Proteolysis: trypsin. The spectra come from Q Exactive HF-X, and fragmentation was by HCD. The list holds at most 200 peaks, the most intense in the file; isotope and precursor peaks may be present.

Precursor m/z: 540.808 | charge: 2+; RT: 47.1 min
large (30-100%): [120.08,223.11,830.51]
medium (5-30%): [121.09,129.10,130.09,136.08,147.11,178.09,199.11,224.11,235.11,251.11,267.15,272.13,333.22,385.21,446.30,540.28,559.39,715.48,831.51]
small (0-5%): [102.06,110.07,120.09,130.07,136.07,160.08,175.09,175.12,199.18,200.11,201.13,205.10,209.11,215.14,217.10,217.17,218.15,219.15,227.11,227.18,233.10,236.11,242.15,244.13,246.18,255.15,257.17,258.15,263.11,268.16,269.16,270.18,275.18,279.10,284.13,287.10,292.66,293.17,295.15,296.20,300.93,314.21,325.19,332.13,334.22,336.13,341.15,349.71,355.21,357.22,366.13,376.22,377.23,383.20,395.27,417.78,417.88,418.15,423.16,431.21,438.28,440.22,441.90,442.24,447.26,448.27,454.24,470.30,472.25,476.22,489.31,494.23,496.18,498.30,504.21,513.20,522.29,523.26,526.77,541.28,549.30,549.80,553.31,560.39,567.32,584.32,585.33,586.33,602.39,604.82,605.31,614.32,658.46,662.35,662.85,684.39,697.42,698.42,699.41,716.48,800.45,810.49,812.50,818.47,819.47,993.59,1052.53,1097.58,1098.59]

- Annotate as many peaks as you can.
  147.11 y1, 246.18 y2, 333.22 y3, 446.30 y4, 559.39 y5, 658.46 y6, 715.48 y7, 830.51 y8, 251.11 b2, 366.13 b3, 423.16 b4, 129.10 y1-H2O, 130.09 y1-NH3, 812.50 y8-H2O, 233.10 b2-H2O, 504.21 b5-H2O, 223.11 a2, 199.18 int LI-CO, 201.13 int IS, 227.18 int LI, 270.18 int GVL, 272.13 int DGV, 279.10 int YD, 296.20 int LIS-H2O, 314.21 int LIS, 385.21 int DGVL, 136.08 immonium Y, 224.11 a2 M+1, 334.22 y3 M+1, 560.39 y5 M+1, 716.48 y7 M+1, 831.51 y8 M+1

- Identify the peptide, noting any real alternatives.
  1) SYDGVLISVK [very high]
Likely interfering peptide: FFPEGNDLIHATGAK [z=3] - 218.15 y2, 275.18 y3, 295.15 b2, 376.22 y4, 447.26 y5, 584.32 y6, 810.49 y8